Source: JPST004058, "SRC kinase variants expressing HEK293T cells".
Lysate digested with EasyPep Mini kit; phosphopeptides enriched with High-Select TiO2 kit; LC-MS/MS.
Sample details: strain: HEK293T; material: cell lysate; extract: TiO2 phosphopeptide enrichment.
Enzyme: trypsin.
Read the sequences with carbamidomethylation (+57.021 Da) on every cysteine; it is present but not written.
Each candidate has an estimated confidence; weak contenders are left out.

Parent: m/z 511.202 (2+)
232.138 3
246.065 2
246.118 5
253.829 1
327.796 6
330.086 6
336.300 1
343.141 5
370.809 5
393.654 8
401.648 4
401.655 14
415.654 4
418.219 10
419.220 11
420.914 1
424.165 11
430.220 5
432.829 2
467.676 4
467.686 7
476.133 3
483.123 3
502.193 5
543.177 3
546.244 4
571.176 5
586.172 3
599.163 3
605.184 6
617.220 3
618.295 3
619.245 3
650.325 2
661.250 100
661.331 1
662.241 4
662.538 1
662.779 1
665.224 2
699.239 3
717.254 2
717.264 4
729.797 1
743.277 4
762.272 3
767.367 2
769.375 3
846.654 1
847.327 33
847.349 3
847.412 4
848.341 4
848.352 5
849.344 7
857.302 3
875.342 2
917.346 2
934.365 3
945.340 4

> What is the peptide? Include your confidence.
SSWY[+79.9663]WGR
Conf.: 99%

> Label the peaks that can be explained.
{"y2": 232.138, "b3-H2O": 343.141, "y5-NH3²⁺": 415.654, "y3": 418.219, "y5²⁺": 424.165, "y6²⁺": 467.686, "precursor-H2O²⁺": 502.193, "b4-H2O": 586.172, "y4": 661.250, "y5": 847.327, "y6-NH3": 917.346, "y6": 934.365}

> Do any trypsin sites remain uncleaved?
Missed cleavages: none.

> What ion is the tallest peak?
m/z 661.250, ion y4, the last 4 residues (YWGR), charge 1+.